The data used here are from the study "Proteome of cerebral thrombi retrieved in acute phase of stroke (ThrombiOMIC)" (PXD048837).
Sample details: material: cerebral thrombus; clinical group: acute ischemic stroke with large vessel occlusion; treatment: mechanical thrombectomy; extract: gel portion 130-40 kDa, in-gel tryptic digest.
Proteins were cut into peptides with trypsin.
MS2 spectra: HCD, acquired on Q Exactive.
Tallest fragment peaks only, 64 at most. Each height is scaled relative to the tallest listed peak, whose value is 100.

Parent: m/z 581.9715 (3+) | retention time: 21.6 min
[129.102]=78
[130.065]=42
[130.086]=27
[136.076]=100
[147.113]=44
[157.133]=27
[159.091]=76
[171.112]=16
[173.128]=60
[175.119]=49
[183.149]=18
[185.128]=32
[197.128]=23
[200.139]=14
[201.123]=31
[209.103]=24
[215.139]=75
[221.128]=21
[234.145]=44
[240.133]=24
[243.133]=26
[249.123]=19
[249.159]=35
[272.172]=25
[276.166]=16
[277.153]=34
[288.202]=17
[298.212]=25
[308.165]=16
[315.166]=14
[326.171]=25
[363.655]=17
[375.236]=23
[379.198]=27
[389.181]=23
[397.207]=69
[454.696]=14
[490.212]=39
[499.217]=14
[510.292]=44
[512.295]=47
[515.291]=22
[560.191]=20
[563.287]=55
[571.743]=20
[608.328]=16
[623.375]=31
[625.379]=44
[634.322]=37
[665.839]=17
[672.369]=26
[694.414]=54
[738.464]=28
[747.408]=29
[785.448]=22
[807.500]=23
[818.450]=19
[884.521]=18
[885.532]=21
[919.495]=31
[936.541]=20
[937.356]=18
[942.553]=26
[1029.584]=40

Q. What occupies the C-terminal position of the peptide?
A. Arginine, i.e. R.

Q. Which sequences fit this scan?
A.
- GSLGVDGESGFLLHVTR | 99%

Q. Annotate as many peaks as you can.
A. y1 (175.119) | y4 (512.295) | y5 (625.379) | y9 (1029.584) | y6 (738.464) | y8 (942.553) | b3-H2O (240.133) | y3 (375.236) | y9^2 (515.291) | y7 (885.532) | y12^2 (665.839) | y2 (276.166) | y11^2 (608.328) | b4 (315.166)
Probably mixed in: AHM(ox)GM(ox)FTELAILYSK, 3+, precursor 581.95. Ions: y1 (147.113) | b2 (209.103) | y2 (234.145) | y3 (397.207) | y4 (510.292) | y5 (623.375) | y6 (694.414) | y7 (807.500) | y8 (936.541) | b8 (937.356)